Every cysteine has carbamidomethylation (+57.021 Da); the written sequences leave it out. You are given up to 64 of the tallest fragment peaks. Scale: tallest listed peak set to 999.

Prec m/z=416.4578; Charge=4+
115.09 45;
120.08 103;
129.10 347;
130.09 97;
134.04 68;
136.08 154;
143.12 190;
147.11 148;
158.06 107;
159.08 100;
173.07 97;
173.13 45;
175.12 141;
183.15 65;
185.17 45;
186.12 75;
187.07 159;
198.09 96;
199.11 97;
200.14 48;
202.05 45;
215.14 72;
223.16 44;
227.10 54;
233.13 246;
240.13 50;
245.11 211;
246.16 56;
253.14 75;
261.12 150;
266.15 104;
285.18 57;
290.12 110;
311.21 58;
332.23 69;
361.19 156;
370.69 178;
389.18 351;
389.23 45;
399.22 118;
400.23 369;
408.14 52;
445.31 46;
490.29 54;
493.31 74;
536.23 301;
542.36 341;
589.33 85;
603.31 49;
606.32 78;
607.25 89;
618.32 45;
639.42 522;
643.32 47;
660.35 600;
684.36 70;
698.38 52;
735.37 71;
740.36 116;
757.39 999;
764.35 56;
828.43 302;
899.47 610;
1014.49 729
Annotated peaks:
- y1 +R, 175.12
- y2 +A, 246.16
- y4^2 +ER, 266.15
- y5 +E, 660.35
- y6 +P, 757.39
- y6^3, 253.14
- y7 +A, 828.43
- y8 +A, 899.47
- y9 +D, 1014.49
- b4, 536.23
- b6 +ID, 764.35
- y5-17, 643.32
- y6-17, 740.36
- y6-17^2, 370.69
- b3-18, 389.18
- int(DA-28), 159.08
- int(DA), 187.07
- int(PE-28), 199.11
- int(PE), 227.10
- int(AAP), 240.13
- int(YDE), 408.14
- Y immonium, 136.08
ID: KYDEIDAAPEERAR
Confidence in the match: 0.99
Could also be: none in contention
Mods: none | Chemical formula: C70H111N21O26 | Precursor mass error: +0.7 ppm | Intensity explained: 52% | Bond coverage: 9 of 13 | Observed mass: 1661.802 Da | Residues the ladder does not order: K1-E4, E11-R12

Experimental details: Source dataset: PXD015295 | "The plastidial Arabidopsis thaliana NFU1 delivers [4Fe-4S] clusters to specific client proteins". Source organism: Arabidopsis thaliana. Protease used: trypsin. Measurements were performed with Q Exactive as the instrument. The peak lists were processed by MaxQuant, which moves fragments of known charge to their 1+ m/z.